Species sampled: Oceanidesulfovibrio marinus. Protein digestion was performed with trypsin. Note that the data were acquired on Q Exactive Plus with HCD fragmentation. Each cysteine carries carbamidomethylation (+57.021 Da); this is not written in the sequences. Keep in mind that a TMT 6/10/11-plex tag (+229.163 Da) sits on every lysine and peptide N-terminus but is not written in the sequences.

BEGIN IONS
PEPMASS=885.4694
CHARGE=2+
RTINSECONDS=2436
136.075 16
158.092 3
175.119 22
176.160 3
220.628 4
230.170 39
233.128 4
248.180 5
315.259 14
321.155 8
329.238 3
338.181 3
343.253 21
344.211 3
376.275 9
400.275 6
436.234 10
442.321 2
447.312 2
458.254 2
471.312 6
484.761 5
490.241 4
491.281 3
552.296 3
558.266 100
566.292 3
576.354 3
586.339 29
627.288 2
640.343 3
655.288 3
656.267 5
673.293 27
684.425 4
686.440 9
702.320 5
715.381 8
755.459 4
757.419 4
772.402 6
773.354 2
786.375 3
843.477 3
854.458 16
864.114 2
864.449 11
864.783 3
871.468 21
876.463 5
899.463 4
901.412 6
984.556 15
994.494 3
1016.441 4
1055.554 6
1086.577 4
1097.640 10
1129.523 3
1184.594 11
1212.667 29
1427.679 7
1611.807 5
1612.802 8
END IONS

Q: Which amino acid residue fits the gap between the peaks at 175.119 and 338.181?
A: The gap is 163.062, which matches tyrosine (Y), residue mass 163.063.

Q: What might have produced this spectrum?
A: {"IGADEGVLIN(+0.98)GYYR": "99%"}

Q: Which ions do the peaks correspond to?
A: 136.075 is immonium Y; 158.092 is y1-NH3; 175.119 is y1; 230.170 is tag ion; 315.259 is a1; 321.155 is y2-NH3; 338.181 is y2; 343.253 is b1; 400.275 is b2; 471.312 is b3; 558.266 is y4; 586.339 is b4; 656.267 is y5-NH3; 673.293 is y5; 715.381 is b5; 772.402 is b6; 786.375 is y6; 843.477 is a7; 871.468 is b7; 876.463 is parent-H2O²⁺; 899.463 is y7; 984.556 is b8; 1055.554 is y9; 1097.640 is b9; 1184.594 is y10; 1212.667 is b10; 1427.679 is y13

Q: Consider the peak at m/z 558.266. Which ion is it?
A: m/z 558.266: y4, the last 4 residues (GYYR), charge 1+.